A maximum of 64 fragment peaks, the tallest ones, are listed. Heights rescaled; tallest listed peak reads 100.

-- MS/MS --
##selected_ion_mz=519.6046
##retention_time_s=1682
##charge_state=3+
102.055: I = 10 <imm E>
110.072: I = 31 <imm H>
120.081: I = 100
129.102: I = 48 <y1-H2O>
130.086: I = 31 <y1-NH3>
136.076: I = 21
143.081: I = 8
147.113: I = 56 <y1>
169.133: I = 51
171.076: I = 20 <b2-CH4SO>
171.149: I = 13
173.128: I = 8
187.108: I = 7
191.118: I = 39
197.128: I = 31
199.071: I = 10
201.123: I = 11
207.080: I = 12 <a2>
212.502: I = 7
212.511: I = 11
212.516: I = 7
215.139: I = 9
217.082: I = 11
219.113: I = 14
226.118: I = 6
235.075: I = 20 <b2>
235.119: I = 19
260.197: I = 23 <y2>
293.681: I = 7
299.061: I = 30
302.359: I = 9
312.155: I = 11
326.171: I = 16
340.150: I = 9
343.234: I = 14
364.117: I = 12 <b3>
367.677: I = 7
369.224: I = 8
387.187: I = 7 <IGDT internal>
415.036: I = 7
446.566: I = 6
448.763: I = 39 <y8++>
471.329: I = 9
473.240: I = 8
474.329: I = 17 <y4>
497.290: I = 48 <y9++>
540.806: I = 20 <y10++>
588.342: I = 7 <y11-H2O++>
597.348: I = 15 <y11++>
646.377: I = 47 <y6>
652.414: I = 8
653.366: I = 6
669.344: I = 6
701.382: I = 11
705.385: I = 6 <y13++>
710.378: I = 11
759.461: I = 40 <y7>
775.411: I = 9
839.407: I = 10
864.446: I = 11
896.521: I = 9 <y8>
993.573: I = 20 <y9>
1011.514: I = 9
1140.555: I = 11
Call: M(+15.99)SELSPHIGDTLLK (confidence 99%)
Modified residues: oxidation on M1 | Explained intensity: 47% | Cleavages seen: 11 of 13 | Precursor neutral mass: 1555.792 Da

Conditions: Sample species: Legionella pneumophila. Proteolytic enzyme: trypsin. Which instrument and fragmentation? Q Exactive and HCD.